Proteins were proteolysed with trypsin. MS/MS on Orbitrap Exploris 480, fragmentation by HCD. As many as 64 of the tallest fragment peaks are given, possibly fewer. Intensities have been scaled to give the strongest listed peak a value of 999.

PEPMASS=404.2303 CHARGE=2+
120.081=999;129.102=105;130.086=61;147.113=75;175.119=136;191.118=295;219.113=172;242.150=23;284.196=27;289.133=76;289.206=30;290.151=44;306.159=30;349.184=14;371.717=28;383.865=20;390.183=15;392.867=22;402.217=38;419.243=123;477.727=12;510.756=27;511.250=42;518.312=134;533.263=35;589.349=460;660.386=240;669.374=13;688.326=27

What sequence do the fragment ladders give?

Neutral mass 806.446 Da (precursor m/z 404.2303, 2+).

Stepping through the y ions from the C-terminus, beginning from water plus a proton (19.018):
y1 175.119: +156.101 = R
y2 306.159: +131.040 = M
y3 419.243: +113.084 = L/I
y4 518.312: +99.069 = V
y5 589.349: +71.037 = A
y6 660.386: +71.037 = A
Going from the last y ion to the whole peptide (MH+): 147.07 = F

b series, reading in from the N-terminus, initial value a proton (1.007):
b2 219.113: +218.106 = possibly A + F
b3 290.151: +71.038 = A

The matched sequence, FAAVIMR, has a theoretical mass of 806.447 Da. Telling L from I takes more than these masses.

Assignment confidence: high
Fragment annotation:
imm F: 120.081
y5: 589.349
a2: 191.118
y6: 660.386
b2: 219.113
y1: 175.119
y4: 518.312
y3: 419.243
y2-NH3: 289.133
b3: 290.151
y3-NH3: 402.217
y2: 306.159
AVI internal: 284.196
AAV internal: 242.150